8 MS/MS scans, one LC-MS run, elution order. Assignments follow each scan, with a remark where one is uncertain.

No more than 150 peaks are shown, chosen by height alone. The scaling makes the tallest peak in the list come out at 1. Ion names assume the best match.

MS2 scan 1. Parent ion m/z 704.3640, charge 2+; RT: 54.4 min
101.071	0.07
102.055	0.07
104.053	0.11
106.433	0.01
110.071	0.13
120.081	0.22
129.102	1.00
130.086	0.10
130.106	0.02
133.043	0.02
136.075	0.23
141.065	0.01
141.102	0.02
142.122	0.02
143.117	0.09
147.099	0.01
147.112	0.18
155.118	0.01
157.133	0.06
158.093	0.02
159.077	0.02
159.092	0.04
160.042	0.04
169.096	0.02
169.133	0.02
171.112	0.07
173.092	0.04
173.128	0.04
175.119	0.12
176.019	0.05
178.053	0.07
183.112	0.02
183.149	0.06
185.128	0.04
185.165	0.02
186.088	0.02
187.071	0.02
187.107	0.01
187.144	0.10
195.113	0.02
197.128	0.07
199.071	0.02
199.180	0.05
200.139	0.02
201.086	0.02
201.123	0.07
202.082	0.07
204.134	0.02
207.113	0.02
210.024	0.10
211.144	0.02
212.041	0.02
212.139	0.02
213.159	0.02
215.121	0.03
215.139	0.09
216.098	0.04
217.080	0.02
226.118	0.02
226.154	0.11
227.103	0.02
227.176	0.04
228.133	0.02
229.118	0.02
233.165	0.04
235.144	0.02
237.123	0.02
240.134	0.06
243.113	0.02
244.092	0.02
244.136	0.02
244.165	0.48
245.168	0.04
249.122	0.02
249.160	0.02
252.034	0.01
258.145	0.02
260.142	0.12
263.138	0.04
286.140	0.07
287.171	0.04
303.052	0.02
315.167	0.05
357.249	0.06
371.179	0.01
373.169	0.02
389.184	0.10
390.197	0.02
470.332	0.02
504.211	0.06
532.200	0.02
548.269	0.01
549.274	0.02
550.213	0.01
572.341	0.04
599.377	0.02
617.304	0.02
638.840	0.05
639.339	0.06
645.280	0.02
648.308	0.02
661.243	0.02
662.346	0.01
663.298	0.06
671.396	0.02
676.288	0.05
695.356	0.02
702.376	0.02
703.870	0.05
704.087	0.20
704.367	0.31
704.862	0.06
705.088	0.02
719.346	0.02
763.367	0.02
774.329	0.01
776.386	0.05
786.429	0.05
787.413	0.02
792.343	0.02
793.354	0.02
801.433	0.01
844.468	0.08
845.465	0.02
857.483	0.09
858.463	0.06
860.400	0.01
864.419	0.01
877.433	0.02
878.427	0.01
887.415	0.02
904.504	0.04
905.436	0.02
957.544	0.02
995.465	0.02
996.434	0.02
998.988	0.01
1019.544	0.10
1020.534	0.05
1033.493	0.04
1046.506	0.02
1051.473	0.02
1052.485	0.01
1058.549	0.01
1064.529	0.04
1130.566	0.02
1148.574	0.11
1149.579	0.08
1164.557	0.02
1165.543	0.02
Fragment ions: 147.112 = y1, 244.165 = y2, 357.249 = y3, 470.332 = y4, 599.377 = y5, 904.504 = y8, 1019.544 = y9, 1148.574 = y10, 638.840 = y11²⁺, 260.142 = b2, 389.184 = b3, 504.211 = b4, 1051.473 = b9, 1164.557 = b10, 129.102 = y1-H2O, 130.086 = y1-NH3, 226.154 = y2-H2O, 1130.566 = y10-H2O, 243.113 = b2-NH3, 695.356 = precursor-H2O²⁺, 373.169 = KEN(deam) internal, 102.055 = immonium E, 104.053 = immonium M, 120.081 = immonium F, 130.106 = y1-H2O+i, 245.168 = y2+i, 639.339 = y11²⁺+i, 1052.485 = b9+i, 1149.579 = y10+i
Peptide matches:
1. MKEN(deam)GTFELLPK (prob. 99%)
Backbone bonds with an ion: 9 of 11

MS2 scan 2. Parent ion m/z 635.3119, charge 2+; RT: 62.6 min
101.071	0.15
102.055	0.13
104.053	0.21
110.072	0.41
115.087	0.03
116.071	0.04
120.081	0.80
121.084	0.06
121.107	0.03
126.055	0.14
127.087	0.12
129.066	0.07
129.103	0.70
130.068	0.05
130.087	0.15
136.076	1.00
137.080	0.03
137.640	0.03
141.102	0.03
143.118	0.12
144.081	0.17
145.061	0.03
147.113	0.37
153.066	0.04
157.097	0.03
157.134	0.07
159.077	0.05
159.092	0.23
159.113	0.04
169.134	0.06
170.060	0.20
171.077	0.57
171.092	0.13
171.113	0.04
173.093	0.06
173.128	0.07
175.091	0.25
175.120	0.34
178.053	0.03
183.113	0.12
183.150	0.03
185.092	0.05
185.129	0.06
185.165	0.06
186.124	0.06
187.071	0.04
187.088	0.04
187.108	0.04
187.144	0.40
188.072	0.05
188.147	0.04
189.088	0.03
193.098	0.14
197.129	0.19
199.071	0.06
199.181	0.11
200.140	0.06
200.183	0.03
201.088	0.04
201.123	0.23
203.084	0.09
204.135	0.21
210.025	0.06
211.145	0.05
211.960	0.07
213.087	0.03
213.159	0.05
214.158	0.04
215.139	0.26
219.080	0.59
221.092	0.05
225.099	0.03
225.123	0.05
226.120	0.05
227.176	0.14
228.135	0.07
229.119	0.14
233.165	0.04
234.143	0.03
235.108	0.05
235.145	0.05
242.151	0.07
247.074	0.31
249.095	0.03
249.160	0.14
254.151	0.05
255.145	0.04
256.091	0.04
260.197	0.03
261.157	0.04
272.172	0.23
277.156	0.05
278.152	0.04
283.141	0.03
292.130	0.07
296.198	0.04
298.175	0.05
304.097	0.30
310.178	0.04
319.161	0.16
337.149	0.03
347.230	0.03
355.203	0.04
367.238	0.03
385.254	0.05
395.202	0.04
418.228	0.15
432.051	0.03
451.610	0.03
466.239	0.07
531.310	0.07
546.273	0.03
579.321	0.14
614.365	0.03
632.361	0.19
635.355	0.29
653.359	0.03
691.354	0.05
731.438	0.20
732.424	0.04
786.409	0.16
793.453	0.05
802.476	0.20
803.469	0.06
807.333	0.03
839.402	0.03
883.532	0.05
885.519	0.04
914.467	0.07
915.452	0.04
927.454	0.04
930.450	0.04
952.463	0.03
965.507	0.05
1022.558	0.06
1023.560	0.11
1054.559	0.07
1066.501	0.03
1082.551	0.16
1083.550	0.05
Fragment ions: 147.113 = y1, 204.135 = y2, 319.161 = y3, 418.228 = y4, 531.310 = y5, 632.361 = y6, 731.438 = y7, 802.476 = y8, 1022.558 = y10, 247.074 = b2, 304.097 = b3, 129.103 = y1-H2O, 130.087 = y1-NH3, 186.124 = y2-H2O, 187.108 = y2-NH3, 219.080 = a2, 292.130 = GYA internal, 104.053 = immonium M, 136.076 = immonium Y, 137.080 = immonium Y+i, 1023.560 = y10+i
Peptide matches:
1. DMGYAVTIVDGK via the M+1 peak (prob. 99%)
Backbone bonds with an ion: 10 of 11

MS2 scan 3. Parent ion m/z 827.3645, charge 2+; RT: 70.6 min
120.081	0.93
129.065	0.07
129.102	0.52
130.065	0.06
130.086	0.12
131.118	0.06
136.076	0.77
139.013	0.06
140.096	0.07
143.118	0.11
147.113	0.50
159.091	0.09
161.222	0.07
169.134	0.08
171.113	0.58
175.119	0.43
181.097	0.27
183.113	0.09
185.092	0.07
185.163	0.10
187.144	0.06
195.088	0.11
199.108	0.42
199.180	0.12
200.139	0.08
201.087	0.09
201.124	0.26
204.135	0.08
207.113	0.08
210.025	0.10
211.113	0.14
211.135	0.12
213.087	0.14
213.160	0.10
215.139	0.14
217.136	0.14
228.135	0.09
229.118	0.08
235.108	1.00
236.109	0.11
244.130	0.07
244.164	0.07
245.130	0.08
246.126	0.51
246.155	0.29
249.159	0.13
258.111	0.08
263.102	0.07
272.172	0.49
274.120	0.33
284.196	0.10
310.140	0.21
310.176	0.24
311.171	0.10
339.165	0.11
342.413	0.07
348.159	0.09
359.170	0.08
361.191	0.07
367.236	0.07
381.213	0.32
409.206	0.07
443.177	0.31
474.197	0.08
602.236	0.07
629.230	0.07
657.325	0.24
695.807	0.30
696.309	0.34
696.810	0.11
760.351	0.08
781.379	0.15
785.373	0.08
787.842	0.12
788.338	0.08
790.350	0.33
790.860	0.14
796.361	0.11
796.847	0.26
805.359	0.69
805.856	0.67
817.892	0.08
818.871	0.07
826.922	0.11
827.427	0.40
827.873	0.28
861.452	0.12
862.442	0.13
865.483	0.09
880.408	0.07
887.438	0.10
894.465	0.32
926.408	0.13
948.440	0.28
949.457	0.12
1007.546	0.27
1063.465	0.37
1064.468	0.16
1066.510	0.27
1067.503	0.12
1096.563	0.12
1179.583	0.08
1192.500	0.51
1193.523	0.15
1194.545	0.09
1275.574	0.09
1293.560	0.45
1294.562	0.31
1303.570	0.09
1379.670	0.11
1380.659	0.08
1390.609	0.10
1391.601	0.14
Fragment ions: 147.113 = y1, 310.176 = y2, 381.213 = y3, 657.325 = y5, 785.373 = y6, 948.440 = y7, 1063.465 = y8, 1192.500 = y9, 1293.560 = y10, 1390.609 = y11, 695.807 = y11²⁺, 263.102 = b2, 129.102 = y1-H2O, 130.086 = y1-NH3, 760.351 = y12-H2O²⁺, 235.108 = a2, 443.177 = PTED internal, 120.081 = immonium F, 136.076 = immonium Y, 236.109 = a2+i, 696.309 = y11²⁺+i, 696.810 = y11²⁺+2i, 1064.468 = y8+i, 1294.562 = y10+i, 1391.601 = y11+i
Peptide matches:
1. DFPTEDYQFEAYK via the M+1 peak (prob. 99%)
Backbone bonds with an ion: 10 of 12

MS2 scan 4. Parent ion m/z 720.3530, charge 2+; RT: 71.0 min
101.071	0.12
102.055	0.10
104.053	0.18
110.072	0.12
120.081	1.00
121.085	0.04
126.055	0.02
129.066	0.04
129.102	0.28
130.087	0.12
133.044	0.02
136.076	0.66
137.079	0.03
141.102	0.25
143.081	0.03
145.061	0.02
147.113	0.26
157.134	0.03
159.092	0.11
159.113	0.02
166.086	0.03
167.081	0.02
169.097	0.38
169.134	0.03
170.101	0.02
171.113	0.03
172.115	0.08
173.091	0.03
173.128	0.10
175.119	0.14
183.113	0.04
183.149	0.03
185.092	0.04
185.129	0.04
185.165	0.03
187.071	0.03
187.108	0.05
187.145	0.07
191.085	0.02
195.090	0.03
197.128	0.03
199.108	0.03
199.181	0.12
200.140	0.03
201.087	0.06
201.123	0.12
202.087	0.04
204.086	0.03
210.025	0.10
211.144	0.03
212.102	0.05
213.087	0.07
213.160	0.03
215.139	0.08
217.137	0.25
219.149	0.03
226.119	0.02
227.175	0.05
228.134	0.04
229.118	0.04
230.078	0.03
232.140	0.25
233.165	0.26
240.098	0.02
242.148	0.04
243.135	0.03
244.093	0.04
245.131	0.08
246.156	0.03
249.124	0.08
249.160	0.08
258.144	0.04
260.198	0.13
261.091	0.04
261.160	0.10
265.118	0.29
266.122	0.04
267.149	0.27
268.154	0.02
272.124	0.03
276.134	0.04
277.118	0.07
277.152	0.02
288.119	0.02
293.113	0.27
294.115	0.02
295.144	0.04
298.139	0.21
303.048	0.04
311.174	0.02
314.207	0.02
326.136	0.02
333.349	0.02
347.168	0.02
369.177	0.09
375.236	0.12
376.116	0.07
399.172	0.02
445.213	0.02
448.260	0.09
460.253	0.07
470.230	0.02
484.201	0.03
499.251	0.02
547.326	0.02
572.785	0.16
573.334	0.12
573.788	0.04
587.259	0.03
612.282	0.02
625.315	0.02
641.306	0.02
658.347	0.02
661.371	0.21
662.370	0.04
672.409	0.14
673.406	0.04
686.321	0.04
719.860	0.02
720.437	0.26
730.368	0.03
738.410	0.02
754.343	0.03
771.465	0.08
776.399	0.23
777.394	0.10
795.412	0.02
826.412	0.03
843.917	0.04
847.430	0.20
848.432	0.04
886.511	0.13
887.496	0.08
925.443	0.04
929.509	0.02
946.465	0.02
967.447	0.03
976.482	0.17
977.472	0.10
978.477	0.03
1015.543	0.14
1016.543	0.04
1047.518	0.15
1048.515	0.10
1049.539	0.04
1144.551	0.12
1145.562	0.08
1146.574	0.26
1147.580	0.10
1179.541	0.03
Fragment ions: 175.119 = y1, 232.140 = y2, 347.168 = y3, 460.253 = y4, 573.334 = y5, 672.409 = y6, 771.465 = y7, 886.511 = y8, 1015.543 = y9, 1146.574 = y10, 293.113 = b2, 265.118 = a2, 376.116 = MED internal, 102.055 = immonium E, 104.053 = immonium M, 136.076 = immonium Y, 137.079 = immonium Y+i, 266.122 = a2+i, 294.115 = b2+i, 1016.543 = y9+i, 1147.580 = y10+i
Peptide matches:
1. YEMEDVVLIDGR via the M+1 peak (prob. 99%)
Backbone bonds with an ion: 10 of 11

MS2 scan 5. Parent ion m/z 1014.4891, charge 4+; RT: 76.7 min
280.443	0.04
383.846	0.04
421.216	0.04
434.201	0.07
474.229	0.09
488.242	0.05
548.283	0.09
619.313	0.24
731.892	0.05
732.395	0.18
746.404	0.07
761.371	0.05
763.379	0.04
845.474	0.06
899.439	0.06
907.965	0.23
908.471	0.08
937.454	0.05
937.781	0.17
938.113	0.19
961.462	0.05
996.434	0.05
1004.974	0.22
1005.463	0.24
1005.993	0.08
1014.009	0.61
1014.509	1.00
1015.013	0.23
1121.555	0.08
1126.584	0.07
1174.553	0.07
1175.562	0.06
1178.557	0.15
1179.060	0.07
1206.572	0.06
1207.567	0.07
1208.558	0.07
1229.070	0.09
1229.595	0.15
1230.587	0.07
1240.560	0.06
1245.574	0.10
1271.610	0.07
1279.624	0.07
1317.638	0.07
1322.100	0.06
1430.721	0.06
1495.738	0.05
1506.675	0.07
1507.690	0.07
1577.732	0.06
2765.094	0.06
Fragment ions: 548.283 = y5, 619.313 = y6, 732.395 = y7, 845.474 = y8, 1317.638 = y13, 1430.721 = y14, 1178.557 = y22²⁺, 1229.070 = y23²⁺, 434.201 = b4, 1179.060 = y22²⁺+i
Peptide matches:
1. YGVNVNMAYNKNEVTEVNNANHFIEGGNDLLAQSTGR via the M+2 peak (prob. 70%)
2. YGVNVNMAYNKN(deam)EVTEVNNANHFIEGGNDLLAQSTGR via the M+1 peak (prob. 5%)

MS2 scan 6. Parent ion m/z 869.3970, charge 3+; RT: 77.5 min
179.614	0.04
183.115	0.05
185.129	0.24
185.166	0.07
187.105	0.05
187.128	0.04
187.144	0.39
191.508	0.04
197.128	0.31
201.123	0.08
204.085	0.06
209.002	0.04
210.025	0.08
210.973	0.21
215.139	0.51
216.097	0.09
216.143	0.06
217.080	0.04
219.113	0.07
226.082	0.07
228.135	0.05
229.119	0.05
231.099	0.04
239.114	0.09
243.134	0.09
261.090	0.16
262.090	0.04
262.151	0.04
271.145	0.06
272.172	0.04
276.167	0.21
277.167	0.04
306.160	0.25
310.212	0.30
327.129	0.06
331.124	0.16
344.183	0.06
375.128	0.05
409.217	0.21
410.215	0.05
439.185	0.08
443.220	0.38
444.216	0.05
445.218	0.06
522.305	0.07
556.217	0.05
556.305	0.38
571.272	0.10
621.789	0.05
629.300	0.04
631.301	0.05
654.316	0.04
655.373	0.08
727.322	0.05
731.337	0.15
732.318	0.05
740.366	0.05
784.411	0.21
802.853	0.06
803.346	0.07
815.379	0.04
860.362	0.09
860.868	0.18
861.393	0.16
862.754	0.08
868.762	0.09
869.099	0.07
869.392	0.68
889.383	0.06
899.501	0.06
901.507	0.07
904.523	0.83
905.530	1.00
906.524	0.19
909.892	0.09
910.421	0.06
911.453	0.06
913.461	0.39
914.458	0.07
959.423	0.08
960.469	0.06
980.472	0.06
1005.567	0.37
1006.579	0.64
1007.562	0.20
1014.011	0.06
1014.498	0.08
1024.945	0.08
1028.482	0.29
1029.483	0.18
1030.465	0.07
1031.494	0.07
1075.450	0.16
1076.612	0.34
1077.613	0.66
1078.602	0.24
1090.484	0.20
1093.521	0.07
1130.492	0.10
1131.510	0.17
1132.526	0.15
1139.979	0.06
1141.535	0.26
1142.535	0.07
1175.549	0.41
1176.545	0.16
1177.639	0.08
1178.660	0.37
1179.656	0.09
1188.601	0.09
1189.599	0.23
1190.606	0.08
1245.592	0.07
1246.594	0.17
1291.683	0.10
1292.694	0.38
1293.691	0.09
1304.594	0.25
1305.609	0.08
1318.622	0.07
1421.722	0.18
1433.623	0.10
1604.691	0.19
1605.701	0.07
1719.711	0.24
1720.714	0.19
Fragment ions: 306.160 = y2, 443.220 = y3, 556.305 = y4, 655.373 = y5, 784.411 = y6, 913.461 = y7, 1028.482 = y8, 1175.549 = y9, 1304.594 = y10, 1433.623 = y11, 1604.691 = y13, 802.853 = y13²⁺, 1719.711 = y14, 860.362 = y14²⁺, 909.892 = y15²⁺, 1024.945 = y17²⁺, 1075.450 = y18²⁺, 1139.979 = y19²⁺, 215.139 = b2, 197.128 = b2-H2O, 310.212 = b3-H2O, 187.144 = a2, 869.392 = precursor³⁺, 344.183 = TLE internal, 216.143 = b2+i, 860.868 = y14²⁺+i, 914.458 = y7+i, 1029.483 = y8+i, 1176.545 = y9+i, 1305.609 = y10+i, 1605.701 = y13+i, 1720.714 = y14+i
Peptide matches:
1. ITLETN(deam)DVDGNEEFDEEVLHMR (prob. 90%)
2. ITLETNDVDGNEEFDEEVLHMR via the M+1 peak (prob. 5%)
Backbone bonds with an ion: 17 of 21

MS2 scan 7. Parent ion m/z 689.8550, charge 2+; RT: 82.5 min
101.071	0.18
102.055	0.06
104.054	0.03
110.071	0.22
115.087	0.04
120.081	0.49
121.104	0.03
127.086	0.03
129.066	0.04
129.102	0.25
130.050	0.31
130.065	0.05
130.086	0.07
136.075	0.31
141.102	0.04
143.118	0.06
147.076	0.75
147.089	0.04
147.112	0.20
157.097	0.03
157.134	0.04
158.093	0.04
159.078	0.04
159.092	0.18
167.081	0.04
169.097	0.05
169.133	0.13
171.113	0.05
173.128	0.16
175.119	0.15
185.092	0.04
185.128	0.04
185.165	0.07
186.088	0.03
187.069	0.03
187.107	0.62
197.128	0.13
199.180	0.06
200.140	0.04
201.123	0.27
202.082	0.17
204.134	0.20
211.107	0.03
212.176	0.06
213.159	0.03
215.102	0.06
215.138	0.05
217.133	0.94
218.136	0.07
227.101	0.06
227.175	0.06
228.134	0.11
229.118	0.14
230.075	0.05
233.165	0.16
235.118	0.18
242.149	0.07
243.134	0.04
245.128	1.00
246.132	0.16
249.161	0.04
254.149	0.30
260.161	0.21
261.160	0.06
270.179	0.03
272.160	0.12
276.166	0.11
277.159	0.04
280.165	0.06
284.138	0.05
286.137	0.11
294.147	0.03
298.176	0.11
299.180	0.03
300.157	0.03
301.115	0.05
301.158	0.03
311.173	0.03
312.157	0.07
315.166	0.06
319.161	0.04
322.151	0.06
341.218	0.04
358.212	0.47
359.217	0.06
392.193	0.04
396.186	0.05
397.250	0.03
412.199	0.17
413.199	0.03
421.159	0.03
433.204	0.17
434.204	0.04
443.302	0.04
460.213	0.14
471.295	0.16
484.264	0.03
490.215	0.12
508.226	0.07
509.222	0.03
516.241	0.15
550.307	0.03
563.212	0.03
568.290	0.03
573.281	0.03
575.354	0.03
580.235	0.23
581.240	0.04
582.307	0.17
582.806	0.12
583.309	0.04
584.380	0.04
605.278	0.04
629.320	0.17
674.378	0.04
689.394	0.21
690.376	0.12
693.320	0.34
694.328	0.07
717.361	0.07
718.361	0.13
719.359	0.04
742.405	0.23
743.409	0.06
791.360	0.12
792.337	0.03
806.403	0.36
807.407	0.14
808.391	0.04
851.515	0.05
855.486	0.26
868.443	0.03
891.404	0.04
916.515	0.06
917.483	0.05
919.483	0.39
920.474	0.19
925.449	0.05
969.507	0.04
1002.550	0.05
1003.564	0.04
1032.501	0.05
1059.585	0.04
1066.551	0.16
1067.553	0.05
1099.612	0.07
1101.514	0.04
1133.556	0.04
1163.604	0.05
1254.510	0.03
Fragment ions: 147.112 = y1, 204.134 = y2, 319.161 = y3, 433.204 = y4, 580.235 = y5, 693.320 = y6, 806.403 = y7, 919.483 = y8, 1066.551 = y9, 1163.604 = y10, 582.307 = y10²⁺, 215.102 = b2, 312.157 = b3, 129.102 = y1-H2O, 130.086 = y1-NH3, 516.241 = y5-CH4SO, 563.212 = y5-NH3, 629.320 = y6-CH4SO, 742.405 = y7-CH4SO, 855.486 = y8-CH4SO, 1002.550 = y9-CH4SO, 1099.612 = y10-CH4SO, 550.307 = y10-CH4SO²⁺, 294.147 = b3-H2O, 187.107 = a2, 358.212 = PFI internal, 471.295 = PFIL internal, 584.380 = PFILL internal, 104.054 = immonium M, 120.081 = immonium F, 359.217 = PFI internal+i, 434.204 = y4+i, 581.240 = y5+i, 582.806 = y10²⁺+i, 583.309 = y10²⁺+2i, 694.328 = y6+i, 743.409 = y7-CH4SO+i, 807.407 = y7+i, 1067.553 = y9+i
Peptide matches:
1. DVPFILLM(ox)NDGK via the M+1 peak (prob. 99%)
Backbone bonds with an ion: 10 of 11

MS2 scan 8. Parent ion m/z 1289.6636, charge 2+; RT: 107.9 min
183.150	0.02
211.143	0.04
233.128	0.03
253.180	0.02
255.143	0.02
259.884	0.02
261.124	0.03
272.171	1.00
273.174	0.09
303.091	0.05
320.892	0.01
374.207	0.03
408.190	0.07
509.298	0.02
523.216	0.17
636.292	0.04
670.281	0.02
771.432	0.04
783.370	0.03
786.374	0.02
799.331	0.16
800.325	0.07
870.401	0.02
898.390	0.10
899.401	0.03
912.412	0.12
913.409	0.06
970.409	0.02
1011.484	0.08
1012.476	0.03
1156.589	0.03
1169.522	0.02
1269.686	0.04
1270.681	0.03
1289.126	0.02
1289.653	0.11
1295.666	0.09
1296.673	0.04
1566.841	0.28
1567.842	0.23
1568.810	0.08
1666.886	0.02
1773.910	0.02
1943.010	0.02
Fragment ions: 272.171 = y2, 771.432 = y7, 1156.589 = y11, 1269.686 = y12, 1566.841 = y15, 211.143 = b2, 374.207 = b3, 636.292 = b5, 783.370 = b6, 912.412 = b7, 1011.484 = b8, 255.143 = y2-NH3, 183.150 = a2, 233.128 = PY-CO internal, 261.124 = PY internal, 408.190 = PYF internal, 523.216 = PYFD internal, 670.281 = PYFDF internal, 799.331 = PYFDFE internal, 273.174 = y2+i, 913.409 = b7+i, 1270.681 = y12+i, 1567.842 = y15+i
Peptide matches:
1. IPYFDFEVPTVLNGVDTGILDPR via the M+1 peak (prob. 90%)
Backbone bonds with an ion: 10 of 22

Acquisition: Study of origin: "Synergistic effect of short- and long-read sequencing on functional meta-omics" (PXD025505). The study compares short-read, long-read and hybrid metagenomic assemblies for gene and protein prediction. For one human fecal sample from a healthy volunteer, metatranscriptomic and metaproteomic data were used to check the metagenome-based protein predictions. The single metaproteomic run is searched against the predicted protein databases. The protease used was trypsin. The spectra were recorded on Q Exactive HF.